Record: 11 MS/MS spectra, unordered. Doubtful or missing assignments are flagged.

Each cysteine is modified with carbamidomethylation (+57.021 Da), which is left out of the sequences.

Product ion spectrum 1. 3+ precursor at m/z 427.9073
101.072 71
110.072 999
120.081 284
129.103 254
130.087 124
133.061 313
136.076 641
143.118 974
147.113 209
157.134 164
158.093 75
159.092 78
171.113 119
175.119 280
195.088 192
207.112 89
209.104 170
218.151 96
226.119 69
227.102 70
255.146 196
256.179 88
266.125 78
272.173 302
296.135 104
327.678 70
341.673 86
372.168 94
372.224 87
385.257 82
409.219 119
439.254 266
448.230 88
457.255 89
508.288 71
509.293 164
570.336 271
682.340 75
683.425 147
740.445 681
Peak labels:
110.07  Imm-H
136.08  Imm-Y
143.12  a2
158.09  y1-NH3
171.11  b2
175.12  y1
195.09  HG internal
209.10  AH internal
255.15  y2-NH3
266.13  AHG internal
272.17  y2
372.17  YAH internal
385.26  y3
439.25  y8++
570.34  y5
683.43  y6
740.45  y7
Likeliest peptide: GLYAHGIANIPR (confident)

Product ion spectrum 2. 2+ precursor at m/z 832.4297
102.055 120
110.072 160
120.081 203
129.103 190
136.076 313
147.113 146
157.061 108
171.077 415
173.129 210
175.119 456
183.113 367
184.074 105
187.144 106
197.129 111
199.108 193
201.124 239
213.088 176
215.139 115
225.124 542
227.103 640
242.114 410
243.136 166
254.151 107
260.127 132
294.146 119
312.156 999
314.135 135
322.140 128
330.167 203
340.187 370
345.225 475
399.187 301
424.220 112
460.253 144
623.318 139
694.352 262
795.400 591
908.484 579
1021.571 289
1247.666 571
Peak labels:
102.06  a1
136.08  Imm-Y
173.13  LS-CO internal
175.12  y1
183.11  LS-H2O internal
199.11  PE-CO internal
201.12  LS internal
215.14  a2
225.12  b2-H2O
227.10  PE internal
243.14  b2
312.16  b3-H2O
314.14  SPE internal
330.17  b3
340.19  PEI internal
345.23  y3
399.19  b4-H2O
460.25  y4
623.32  y5
694.35  y6
795.40  y7
908.48  y8
1021.57  y9
1247.67  y11
Likeliest peptide: (+42.01)-SLSSPEILTAYDAVR (confident)

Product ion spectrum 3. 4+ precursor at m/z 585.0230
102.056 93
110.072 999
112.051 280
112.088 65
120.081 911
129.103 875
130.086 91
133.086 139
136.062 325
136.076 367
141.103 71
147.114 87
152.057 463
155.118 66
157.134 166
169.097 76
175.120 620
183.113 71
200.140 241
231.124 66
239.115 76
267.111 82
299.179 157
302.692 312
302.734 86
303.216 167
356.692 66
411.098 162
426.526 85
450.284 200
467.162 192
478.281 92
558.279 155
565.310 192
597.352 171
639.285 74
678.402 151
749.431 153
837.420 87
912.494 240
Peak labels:
102.06  Imm-E
110.07  Imm-H
112.09  Imm-R-NH3
120.08  Imm-F
141.10  PA-CO internal
169.10  PA internal
175.12  y1
200.14  a2
239.12  HT internal
267.11  HE internal
299.18  y4++
303.22  y2
356.69  y5++
450.28  y3
597.35  y4
639.29  y10-H3PO4++
Likeliest peptide: NLHTTPAVKHES(+79.97)DDDFFKR (leaning) or NLHTT(+79.97)PAVKHESDDDFFKR (doubtful)
The site of the modification is ambiguous.

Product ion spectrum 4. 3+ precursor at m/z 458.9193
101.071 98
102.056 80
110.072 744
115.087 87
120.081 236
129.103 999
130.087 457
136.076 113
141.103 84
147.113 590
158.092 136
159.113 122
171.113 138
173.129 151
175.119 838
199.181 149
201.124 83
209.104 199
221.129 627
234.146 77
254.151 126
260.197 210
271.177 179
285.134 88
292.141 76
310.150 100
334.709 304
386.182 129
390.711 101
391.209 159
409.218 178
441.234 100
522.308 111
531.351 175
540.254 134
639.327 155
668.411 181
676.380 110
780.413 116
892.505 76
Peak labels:
101.07  Imm-Q
102.06  Imm-E
129.10  y1-H2O
130.09  y1-NH3
147.11  y1
199.18  a2
201.12  y4-NH3++
234.15  y2
Likeliest peptide: LLKEQTDELASK (tentative)

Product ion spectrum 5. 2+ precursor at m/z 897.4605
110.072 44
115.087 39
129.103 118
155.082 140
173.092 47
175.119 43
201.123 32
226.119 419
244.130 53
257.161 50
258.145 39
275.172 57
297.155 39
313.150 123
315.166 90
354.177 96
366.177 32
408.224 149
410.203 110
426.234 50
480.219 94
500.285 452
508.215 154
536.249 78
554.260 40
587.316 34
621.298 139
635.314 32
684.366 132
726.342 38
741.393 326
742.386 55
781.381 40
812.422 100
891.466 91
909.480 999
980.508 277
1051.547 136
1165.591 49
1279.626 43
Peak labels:
129.10  y1-H2O
155.08  b2-H2O
173.09  b2
201.12  SL internal
226.12  b3-H2O
244.13  b3
257.16  y2-H2O
258.15  y2-NH3
275.17  y2
297.16  b4-H2O
313.15  SPQ internal
315.17  b4
354.18  PQQ internal
410.20  PSPQ internal
500.29  y4
587.32  y5
684.37  y6
726.34  b8-NH3
741.39  y7
812.42  y8
891.47  y9-H2O
909.48  y9
980.51  y10
1051.55  y11
1165.59  y12
1279.63  y13
Likeliest peptide: ATAASLNNAAPAGPSPQQK (confident)

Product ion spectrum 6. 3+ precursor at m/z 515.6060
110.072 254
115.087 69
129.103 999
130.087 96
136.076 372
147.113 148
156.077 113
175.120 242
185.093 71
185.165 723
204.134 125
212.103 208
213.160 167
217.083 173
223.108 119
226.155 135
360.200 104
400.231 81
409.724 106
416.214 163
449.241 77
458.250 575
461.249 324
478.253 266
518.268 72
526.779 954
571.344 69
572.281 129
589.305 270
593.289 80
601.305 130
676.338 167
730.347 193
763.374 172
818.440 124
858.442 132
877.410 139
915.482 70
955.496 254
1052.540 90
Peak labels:
175.12  y1
360.20  y3
461.25  y4
571.34  b5
572.28  y5-NH3
589.31  y5
676.34  y6
763.37  y7
877.41  y8
Likeliest peptide: IKSELPNSSQTNAR (confident)

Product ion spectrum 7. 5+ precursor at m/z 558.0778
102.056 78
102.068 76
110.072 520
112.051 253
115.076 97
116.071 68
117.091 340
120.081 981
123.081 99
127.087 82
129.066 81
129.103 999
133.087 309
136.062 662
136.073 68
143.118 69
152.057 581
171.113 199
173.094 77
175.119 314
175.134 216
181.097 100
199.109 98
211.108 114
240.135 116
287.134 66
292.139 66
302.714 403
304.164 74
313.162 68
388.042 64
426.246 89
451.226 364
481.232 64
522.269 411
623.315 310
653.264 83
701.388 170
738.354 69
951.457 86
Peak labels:
102.06  Imm-E
110.07  Imm-H
120.08  Imm-F
175.12  y1
287.13  y2-NH3
292.14  PGH internal
304.16  y2
313.16  b3-H3PO4
426.25  b4-H3PO4
451.23  y3
481.23  b8-H2O++
522.27  y4
623.32  y5
653.26  b5
738.35  y14-NH3++
951.46  y9
Likeliest peptide: RSS(+79.97)IEKPTITTPGHLHSSGPTAFER (doubtful) or RS(+79.97)SIEKPTITTPGHLHSSGPTAFER (doubtful) or RSSIEKPTITT(+79.97)PGHLHSSGPTAFER (doubtful) or RSSIEKPTIT(+79.97)TPGHLHSSGPTAFER (doubtful)
The site of the modification is ambiguous.

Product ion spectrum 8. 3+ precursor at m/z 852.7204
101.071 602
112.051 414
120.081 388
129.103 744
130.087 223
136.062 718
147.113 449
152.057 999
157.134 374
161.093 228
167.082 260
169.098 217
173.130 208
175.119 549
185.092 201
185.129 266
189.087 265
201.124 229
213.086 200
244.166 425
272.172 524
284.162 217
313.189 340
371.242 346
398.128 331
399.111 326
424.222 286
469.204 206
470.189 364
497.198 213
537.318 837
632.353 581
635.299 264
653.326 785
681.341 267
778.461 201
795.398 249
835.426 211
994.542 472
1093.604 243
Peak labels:
101.07  Imm-Q
129.10  y1-H2O
130.09  y1-NH3
147.11  y1
157.13  a2
185.13  b2
313.19  b3
653.33  b7-H2O
Likeliest peptide: ALQASEAQGPASPTSTGAM(+15.99)DS(+79.97)LLEK (doubtful) or ALQASEAQGPAS(+79.97)PTSTGAM(+15.99)DSLLEK (doubtful) or ALQAS(+79.97)EAQGPASPTSTGAM(+15.99)DSLLEK (doubtful) or ALQASEAQGPASPTS(+79.97)TGAM(+15.99)DSLLEK (doubtful)
The site of the modification is ambiguous.

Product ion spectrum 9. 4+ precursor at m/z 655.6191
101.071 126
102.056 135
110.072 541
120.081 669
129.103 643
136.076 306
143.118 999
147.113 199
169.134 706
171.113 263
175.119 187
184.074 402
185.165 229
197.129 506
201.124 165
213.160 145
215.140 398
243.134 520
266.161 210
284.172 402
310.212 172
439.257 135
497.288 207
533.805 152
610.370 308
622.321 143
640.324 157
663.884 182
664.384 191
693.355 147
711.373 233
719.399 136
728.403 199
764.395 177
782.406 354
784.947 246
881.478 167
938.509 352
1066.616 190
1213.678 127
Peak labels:
102.06  Imm-E
110.07  Imm-H
120.08  Imm-F
129.10  y1-H2O
143.12  a2
147.11  y1
169.13  PV-CO internal
171.11  b2
185.17  VL-CO internal
197.13  PV internal
213.16  VL internal
215.14  LE-CO internal
243.13  LE internal
266.16  y2-H2O
284.17  y2
310.21  IPV internal
439.26  PVLE internal
497.29  y4
533.81  y9++
610.37  y5
663.88  y11++
664.38  y11++ isotope
719.40  y12-H2O++
728.40  y12++
784.95  y13++
881.48  b10
938.51  y8
1066.62  y9
1213.68  y10
Likeliest peptide: GIPVLEGGSAAVLELFKDNVLNVHK (confident)

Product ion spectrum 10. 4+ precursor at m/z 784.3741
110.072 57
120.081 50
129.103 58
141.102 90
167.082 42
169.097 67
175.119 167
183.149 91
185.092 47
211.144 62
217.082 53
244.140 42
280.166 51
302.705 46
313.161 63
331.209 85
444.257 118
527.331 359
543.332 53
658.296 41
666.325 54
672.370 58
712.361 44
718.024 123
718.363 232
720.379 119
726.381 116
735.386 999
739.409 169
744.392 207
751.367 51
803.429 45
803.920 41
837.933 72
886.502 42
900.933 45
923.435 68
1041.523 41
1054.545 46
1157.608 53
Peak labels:
110.07  Imm-H
175.12  y1
444.26  y4
543.33  y5
658.30  b6
672.37  y6
803.43  y15++
837.93  y16-H3PO4++
886.50  y8
1054.55  b10-H3PO4
Likeliest peptide: GNSRQDS(+79.97)LTIPLS(+79.97)PSVANHNTIEVPATR (tentative) or GNSRQDSLT(+79.97)IPLS(+79.97)PSVANHNTIEVPATR (doubtful)
The site of the modification is ambiguous.

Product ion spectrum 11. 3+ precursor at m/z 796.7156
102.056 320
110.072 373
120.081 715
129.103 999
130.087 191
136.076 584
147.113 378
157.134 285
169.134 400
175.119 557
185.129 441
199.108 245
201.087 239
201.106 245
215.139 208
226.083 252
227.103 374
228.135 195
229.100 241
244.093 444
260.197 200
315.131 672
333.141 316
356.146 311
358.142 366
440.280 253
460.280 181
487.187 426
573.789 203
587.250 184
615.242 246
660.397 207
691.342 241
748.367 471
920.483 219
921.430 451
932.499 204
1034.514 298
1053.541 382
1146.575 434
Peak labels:
102.06  Imm-E
129.10  y1-H2O
130.09  y1-NH3
147.11  y1
244.09  b3-H2O
260.20  y2
315.13  b4-H2O
333.14  b4
356.15  PEE internal
358.14  PME internal
460.28  y4
487.19  PMEE internal
573.79  y10++
615.24  PMEEGA internal
660.40  y6
920.48  y8
921.43  y17-H2O++
1146.58  y10
Likeliest peptide: SSSAVPMEEGAPVPEEMTVAEIK (fairly confident)

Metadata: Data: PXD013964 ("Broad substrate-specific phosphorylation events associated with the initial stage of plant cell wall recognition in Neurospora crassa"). Taxonomy: Neurospora crassa. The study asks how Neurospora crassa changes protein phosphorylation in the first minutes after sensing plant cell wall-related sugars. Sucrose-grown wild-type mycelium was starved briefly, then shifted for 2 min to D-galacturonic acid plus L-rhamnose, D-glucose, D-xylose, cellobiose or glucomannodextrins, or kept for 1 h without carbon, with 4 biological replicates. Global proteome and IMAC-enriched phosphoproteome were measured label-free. The proteins underwent trypsin digestion. The instrument used was Q Exactive.